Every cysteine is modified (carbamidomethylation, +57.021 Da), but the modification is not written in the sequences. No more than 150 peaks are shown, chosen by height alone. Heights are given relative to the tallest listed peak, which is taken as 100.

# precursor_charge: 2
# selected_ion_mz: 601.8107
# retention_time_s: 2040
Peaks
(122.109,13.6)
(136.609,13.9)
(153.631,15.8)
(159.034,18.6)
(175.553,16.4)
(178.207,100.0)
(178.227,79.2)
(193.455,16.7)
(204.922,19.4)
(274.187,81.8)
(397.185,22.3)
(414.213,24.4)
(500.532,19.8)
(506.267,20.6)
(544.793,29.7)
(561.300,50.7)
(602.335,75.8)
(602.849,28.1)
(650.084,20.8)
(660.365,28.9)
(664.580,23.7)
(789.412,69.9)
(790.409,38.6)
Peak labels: 274.19 (y2+), 561.30 (y5+), 660.37 (y6+), 789.41 (y7+), 544.79 (y9++), 414.21 (b3+), 397.19 (b3-NH3+), 790.41 (y7+ M+1)
Possible sequences: {"NGK(gg)EVATDVR": "confident, 99%"}
Modifications: a diglycine remnant of ubiquitin on K3; Elemental formula: C48H83N17O19; Calculated monoisotopic mass: 1201.6051 Da; Protein: Cold shock domain-containing protein E1 (CSDE1, O75534); Location: 237-246; Protein's organism: Homo sapiens; Precursor neutral mass: 1201.607 Da

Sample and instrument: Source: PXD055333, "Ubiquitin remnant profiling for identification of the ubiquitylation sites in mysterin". Species of origin: Homo sapiens. Sample details: strain: HEK293T; material: cells; genotype: mysterin RING finger mutant (H4014N) overexpression; extract: K-ε-GG ubiquitin remnant peptide enrichment. Protein digestion was performed with trypsin. Run on Orbitrap Fusion Lumos, fragmented with HCD.